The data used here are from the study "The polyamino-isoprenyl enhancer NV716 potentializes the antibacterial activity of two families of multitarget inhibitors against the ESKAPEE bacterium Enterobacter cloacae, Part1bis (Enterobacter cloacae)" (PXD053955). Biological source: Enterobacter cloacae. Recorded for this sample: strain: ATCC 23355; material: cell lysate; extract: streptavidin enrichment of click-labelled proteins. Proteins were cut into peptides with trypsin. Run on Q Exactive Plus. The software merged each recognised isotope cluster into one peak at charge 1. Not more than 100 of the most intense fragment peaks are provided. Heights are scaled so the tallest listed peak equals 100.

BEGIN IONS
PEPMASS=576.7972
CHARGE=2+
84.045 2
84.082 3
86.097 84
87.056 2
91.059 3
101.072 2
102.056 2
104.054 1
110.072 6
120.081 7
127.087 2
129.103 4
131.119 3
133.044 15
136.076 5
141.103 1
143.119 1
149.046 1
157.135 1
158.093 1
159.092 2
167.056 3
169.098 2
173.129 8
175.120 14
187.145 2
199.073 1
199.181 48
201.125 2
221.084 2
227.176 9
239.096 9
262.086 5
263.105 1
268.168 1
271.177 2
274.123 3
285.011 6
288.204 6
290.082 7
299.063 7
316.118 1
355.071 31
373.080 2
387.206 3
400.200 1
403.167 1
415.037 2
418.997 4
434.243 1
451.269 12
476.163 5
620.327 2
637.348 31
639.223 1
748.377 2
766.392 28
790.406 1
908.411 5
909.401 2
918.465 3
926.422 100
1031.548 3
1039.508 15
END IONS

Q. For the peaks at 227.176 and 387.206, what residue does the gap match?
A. The two peaks differ by 160.030; this matches cysteine (C) with carbamidomethylation, residue mass 160.031.

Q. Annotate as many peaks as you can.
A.
175.120 y1 +R
288.204 y2 +L
451.269 y3 +Y
637.348 y4 +W
766.392 y5 +E
926.422 y6 +C[+57.0215]
1039.508 y7 +L
227.176 b2 +LL
387.206 b3 +C[+57.0215]
158.093 y1-NH3
271.177 y2-NH3
434.243 y3-NH3
620.327 y4-NH3
748.377 y5-H2O
908.411 y6-H2O
909.401 y6-NH3
199.181 a2
262.086 int C[+57.0215]E-CO
274.123 int LC[+57.0215]
290.082 int C[+57.0215]E
403.167 int LC[+57.0215]E
476.163 int C[+57.0215]EW
639.223 int C[+57.0215]EWY
84.045 E-H2O immonium
86.097 L/I immonium
102.056 E immonium
133.044 C(cam) immonium
136.076 Y immonium
159.092 W immonium

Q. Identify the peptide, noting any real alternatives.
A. LLC[+57.0215]EWYLR
P(correct): 99%

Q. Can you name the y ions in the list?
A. y1, y2, y3, y4, y5, y6 and y7.

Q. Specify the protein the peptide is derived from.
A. Serine/threonine kinase YeaG (WP5S18C02_19360, A0A6S5JWG9), residues 632 to 639; it is shared, with other genes numbering 7.

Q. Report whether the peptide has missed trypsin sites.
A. No missed cleavages.

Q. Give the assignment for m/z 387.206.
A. The identity of the m/z 387.206 peak is b3: the first 3 residues (LLC), charge 1+.